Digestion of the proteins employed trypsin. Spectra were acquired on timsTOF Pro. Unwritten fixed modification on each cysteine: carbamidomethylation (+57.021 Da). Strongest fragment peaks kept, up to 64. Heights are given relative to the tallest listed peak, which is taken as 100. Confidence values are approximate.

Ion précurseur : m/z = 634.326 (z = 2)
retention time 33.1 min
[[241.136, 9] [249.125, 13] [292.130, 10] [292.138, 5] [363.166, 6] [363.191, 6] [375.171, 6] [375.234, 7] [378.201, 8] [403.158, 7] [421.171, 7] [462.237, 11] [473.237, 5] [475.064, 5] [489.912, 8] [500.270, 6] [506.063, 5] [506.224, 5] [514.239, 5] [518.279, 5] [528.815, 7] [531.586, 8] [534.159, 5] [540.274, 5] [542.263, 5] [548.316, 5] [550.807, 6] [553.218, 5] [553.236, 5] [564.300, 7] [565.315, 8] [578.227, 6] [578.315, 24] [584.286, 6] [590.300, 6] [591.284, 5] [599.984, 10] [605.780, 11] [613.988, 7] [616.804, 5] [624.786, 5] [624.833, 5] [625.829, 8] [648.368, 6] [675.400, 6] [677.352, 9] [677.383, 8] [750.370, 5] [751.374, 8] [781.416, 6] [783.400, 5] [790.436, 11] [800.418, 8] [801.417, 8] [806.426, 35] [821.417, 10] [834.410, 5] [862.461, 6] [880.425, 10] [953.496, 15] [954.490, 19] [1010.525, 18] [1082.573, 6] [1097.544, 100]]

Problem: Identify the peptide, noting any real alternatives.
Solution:
* AVSGFEVSLSSGK - confident, 99%

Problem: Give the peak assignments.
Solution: SGF internal = 292.130, y4 = 378.201, SGFE internal = 421.171, b5 = 462.237, y11-H2O²⁺ = 540.274, y6 = 578.315, y12-NH3²⁺ = 590.300, b6 = 591.284, p-NH3²⁺ = 625.829, y7 = 677.383, y8 = 806.426, y9 = 953.496, y10 = 1010.525, y11 = 1097.544

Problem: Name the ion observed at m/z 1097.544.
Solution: The ion y11 accounts for m/z 1097.544: the last 11 residues (SGFEVSLSSGK), charge 1+.

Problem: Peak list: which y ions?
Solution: y4, y6, y7, y8, y9, y10 and y11.

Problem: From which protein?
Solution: NAD(FAD)-utilizing dehydrogenase (CCNA_01545, A0A0H3C7P9), residues 137 to 149.

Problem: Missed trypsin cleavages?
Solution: No missed sites.